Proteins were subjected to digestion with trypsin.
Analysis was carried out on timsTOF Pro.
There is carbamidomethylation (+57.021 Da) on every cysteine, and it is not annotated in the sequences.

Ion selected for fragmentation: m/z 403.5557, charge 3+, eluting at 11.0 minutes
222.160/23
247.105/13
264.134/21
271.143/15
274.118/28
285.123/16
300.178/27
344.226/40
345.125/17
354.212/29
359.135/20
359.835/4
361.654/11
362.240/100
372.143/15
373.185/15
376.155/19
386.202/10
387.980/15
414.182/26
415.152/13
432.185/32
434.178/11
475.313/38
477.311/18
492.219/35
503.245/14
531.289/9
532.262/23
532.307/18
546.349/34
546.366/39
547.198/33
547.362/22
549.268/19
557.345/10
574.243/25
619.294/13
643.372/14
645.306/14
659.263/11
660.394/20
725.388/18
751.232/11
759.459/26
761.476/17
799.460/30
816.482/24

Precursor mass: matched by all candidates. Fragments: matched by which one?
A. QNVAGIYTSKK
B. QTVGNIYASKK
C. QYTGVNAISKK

Selected: C, QYTGVNAISKK. The b and y ion matches total 1 for A, 2 for B and 6 for C.

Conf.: 0.99
Annotated peaks: {"y3+": 362.240, "y4+": 475.313, "y5+": 546.366, "y6+": 660.394, "y7+": 759.459, "y8+": 816.482, "b5+": 549.268, "y3-H2O+": 344.226, "y6-NH3+": 643.372, "y8-NH3+": 799.460, "b2-H2O+": 274.118, "b3-NH3+": 376.155, "b4-H2O+": 432.185, "b6-H2O+": 645.306, "a2+": 264.134, "internal NAIS": 386.202}